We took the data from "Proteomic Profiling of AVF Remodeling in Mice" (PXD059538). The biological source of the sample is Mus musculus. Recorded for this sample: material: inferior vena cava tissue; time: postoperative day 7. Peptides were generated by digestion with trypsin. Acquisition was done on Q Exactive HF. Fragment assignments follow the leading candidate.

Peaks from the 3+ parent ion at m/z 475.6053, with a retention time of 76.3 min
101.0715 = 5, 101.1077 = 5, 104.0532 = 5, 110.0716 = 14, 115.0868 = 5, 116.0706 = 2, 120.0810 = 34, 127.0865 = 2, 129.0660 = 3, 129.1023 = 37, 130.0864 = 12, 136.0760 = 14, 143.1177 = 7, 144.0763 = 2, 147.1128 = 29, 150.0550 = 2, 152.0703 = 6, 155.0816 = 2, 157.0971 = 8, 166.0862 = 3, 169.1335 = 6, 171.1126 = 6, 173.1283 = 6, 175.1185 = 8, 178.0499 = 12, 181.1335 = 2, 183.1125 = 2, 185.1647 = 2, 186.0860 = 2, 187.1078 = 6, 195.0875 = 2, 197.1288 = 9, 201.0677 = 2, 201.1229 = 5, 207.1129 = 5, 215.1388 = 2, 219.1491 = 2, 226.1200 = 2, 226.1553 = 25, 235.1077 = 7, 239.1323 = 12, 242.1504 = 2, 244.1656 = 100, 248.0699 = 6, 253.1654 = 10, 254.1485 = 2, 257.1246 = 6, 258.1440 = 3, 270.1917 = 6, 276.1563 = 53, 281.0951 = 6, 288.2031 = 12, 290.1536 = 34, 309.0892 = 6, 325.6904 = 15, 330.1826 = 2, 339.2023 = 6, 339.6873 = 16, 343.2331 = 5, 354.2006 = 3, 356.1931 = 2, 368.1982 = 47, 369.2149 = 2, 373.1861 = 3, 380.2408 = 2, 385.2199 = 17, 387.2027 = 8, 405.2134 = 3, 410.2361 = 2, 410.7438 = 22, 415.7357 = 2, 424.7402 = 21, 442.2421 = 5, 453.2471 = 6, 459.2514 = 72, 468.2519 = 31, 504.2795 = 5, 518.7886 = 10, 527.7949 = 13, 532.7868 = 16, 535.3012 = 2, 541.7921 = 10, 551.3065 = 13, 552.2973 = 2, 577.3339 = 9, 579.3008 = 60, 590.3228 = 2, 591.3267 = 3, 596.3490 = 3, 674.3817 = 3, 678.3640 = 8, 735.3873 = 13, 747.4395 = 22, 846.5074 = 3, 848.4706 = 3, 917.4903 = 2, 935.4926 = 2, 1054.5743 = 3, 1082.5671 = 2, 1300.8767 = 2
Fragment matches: y1 +K = 147.1128, y7 = 848.4706, y7++ = 424.7402, y8 +S = 935.4926, y8++ = 468.2519, y9 +F = 1082.5671, y9++ = 541.7921, b3 +KLT = 343.2331, b5 +FS = 577.3339, y1-H2O = 129.1023, y1-NH3 = 130.0864, y8-H2O = 917.4903, y8-H2O++ = 459.2514, y9-H2O++ = 532.7868, a1 = 101.1077, imm. F = 120.0810
Peptide: KLTFSNFGNLRK
Confidence: 90%
Calculated monoisotopic mass: 1423.7936 Da
Intensity explained: 27%
Bonds covered: 4 of 11
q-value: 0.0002
Protein match: Liprin-beta-1 (Ppfibp1, Q8C8U0)
Protein positions: 863-874
Taxon: Mus musculus
Neutral mass: 1423.794 Da